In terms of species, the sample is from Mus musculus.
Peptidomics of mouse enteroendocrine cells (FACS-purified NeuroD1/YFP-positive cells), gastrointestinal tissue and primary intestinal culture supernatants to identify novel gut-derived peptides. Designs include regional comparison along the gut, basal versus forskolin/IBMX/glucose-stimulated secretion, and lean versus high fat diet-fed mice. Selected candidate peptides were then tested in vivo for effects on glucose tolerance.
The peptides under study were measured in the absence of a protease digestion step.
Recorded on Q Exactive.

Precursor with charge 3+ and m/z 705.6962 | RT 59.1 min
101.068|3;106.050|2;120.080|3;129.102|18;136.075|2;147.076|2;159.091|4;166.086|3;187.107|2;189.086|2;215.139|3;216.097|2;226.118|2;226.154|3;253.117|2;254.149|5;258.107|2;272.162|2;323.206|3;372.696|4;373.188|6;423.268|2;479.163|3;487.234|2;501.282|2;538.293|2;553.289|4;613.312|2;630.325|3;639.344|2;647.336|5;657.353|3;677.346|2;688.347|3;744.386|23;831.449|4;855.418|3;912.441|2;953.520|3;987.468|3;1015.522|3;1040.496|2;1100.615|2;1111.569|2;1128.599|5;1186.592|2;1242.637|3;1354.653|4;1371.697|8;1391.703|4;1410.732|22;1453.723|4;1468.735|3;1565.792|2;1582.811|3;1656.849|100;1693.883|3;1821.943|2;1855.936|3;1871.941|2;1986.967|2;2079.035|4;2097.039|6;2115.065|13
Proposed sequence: KMLQEKQELNEPPKQSTS
Certainty: 99%
Could also be: -
Theoretical neutral mass: 2114.0678 Da
Error: -0.5 ppm
Bond coverage: 13 of 17
Protein: PDZ and LIM domain protein 1 (Pdlim1, O70400)
Position in protein: 196-213
Residues the ladder does not order: L3-Q4, K6-E8, S16-T17
Fragment matches: y(1) = 106.050, y(2)-H2O = 189.086, int. PPK = 323.206, y(7) 2+ = 372.696, int. MLQ = 373.188, b(4) = 501.282, int. PPKQS = 538.293, b(5) = 630.325, int. PPKQST = 639.344, y(6) = 647.336, b(11)-H2O 2+ = 677.346, y(7) = 744.386, y(8)-H2O = 855.418, y(9) = 987.468, b(8) = 1015.522, a(9) = 1100.615, b(9)-NH3 = 1111.569, b(9) = 1128.599, b(10) = 1242.637, b(11)-NH3 = 1354.653, b(11) = 1371.697, b(12) = 1468.735, b(13) = 1565.792, b(14) = 1693.883, b(15) = 1821.943, y(16) = 1855.936, y(17) = 1986.967, precursor = 2115.065